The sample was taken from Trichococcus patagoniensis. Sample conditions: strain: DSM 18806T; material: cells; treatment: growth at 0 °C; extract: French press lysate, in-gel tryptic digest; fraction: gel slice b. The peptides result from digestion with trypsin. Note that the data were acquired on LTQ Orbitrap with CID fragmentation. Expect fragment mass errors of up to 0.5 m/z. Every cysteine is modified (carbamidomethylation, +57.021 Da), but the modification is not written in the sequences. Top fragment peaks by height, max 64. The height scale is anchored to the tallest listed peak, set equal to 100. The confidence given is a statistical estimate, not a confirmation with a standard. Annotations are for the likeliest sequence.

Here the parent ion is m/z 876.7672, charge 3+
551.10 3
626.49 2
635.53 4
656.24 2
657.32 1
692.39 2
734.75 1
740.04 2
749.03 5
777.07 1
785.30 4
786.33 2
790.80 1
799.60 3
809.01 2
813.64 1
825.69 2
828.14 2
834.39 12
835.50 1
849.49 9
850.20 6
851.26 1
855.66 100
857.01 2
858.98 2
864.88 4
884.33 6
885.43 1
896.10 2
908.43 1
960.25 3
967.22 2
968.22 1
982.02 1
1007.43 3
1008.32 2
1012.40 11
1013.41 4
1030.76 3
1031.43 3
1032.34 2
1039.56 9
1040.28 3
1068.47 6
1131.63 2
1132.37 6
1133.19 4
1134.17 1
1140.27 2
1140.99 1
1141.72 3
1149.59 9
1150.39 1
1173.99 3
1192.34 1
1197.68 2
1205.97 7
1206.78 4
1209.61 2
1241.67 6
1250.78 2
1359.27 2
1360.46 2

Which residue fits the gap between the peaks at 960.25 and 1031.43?
Here the gap is 71.18, a match for alanine (A) with its residue mass of 71.04.

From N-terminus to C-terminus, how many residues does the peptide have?
The peptide is 23 residues long.

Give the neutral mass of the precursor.
2627.280 Da, where the mass equals 3 times (m/z − 1.00728).

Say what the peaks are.
656.24  b6
657.32  b6 13C
692.39  b12^2
749.03  b13^2
785.30  b7
786.33  b7 13C
884.33  b8
885.43  b8 13C
960.25  y8
1012.40  b9
1031.43  y9
1032.34  y9 13C
1039.56  b18^2
1132.37  y10
1133.19  y10 13C
1149.59  b20^2
1205.97  b21^2
1241.67  b22^2

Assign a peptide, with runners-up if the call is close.
ALGREEEVQKENLTAM(+15.99)M(+15.99)DGYIAK [99%]

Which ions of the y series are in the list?
y8, y9 and y10.